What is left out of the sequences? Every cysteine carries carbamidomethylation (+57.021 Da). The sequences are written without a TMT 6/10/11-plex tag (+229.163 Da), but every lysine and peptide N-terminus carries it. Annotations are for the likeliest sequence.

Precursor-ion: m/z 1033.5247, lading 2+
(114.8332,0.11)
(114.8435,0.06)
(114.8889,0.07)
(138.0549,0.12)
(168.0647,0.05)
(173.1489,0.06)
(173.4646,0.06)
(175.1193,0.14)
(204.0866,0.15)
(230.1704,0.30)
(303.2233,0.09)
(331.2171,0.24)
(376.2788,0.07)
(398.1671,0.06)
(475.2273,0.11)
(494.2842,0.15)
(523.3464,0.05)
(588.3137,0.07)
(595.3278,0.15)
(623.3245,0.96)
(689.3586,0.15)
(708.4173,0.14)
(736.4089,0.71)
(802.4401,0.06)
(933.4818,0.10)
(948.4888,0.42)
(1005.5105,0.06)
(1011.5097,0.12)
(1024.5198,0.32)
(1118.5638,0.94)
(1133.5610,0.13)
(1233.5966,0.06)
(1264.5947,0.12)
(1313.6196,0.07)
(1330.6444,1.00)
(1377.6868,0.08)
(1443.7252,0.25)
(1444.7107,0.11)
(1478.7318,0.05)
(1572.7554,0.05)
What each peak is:
- y1, 175.1193
- intact tag, 230.1704
- a1, 303.2233
- b1, 331.2171
- internal-PDGQ, 398.1671
- y4, 475.2273
- b2, 494.2842
- y5, 588.3137
- a3, 595.3278
- b3, 623.3245
- y6, 689.3586
- a4, 708.4173
- b4, 736.4089
- y7, 802.4401
- y8, 933.4818
- b6, 948.4888
- b7, 1005.5105
- p-H2O++, 1024.5198
- y10, 1118.5638
- b8, 1133.5610
- y11, 1233.5966
- b9, 1264.5947
- y12-NH3, 1313.6196
- y12, 1330.6444
- b10, 1377.6868
- y13, 1443.7252
- b11, 1478.7318
- y14, 1572.7554
Putative peptide: TYELPDGQMITIGNER (confidence 0.99)
Modified residues: only the fixed ones | Elemental formula: C86[13C]4H145N22[15N]O30S | Calculated mass: 2065.0353 Da | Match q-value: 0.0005 | Protein's organism: Chlamydomonas reinhardtii | Order not shown by the fragments: G13-E15

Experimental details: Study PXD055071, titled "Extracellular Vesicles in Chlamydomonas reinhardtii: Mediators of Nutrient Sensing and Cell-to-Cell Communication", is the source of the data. Species: Chlamydomonas reinhardtii. Protein cleavage by trypsin. The spectra come from Orbitrap Fusion, and fragmentation was by HCD.